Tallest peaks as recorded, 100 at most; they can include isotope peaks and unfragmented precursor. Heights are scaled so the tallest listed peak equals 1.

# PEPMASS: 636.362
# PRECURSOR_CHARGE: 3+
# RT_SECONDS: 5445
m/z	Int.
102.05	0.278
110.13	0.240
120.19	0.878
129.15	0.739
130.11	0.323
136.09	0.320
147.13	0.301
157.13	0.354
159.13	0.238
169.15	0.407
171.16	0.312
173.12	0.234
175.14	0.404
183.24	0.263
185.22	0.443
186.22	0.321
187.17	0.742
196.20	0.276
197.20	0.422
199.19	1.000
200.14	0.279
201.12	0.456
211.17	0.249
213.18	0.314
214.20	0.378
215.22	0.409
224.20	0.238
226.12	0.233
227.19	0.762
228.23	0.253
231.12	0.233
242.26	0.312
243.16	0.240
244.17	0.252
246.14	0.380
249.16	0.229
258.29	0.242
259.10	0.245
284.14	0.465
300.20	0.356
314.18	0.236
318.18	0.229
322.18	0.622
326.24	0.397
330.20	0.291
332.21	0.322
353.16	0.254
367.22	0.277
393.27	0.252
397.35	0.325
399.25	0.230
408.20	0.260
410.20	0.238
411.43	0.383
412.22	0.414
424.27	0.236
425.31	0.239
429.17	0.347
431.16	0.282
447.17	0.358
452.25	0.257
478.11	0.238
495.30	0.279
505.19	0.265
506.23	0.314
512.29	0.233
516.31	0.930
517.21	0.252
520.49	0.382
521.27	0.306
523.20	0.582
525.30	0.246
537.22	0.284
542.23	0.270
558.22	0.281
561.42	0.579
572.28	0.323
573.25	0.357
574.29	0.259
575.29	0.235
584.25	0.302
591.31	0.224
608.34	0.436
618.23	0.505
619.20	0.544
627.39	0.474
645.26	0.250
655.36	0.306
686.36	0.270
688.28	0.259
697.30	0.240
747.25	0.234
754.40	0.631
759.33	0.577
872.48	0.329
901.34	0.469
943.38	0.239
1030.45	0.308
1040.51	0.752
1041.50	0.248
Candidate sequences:
1) LIVVAEELPALNEPLMR (prob. 0.99)
Intensity explained: 21%
Cleavages seen: 11 of 16
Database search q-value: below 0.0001
Order taken from the database: A5-E7, P14-M16
Annotation: 157.13 y1-H2O, 175.14 y1, 199.19 a2, 227.19 b2, 326.24 b3, 425.31 b4, 516.31 y4, 517.21 y4 isotope, 645.26 y5, 754.40 b7, 759.33 y6, 872.48 y7, 943.38 y8, 1040.51 y9, 1041.50 y9 isotope

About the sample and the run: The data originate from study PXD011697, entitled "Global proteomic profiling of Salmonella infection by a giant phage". Sample from Salmonella phage SPN3US. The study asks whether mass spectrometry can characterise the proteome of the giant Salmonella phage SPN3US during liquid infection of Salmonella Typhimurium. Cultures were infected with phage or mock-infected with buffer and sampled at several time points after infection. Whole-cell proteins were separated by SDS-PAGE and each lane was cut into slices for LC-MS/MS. Sample conditions: material: cells; medium: M9CA medium with glucose. The peptides result from digestion with trypsin. Instrument: Orbitrap Fusion Lumos. Fragment m/z values are accurate only to about 0.5.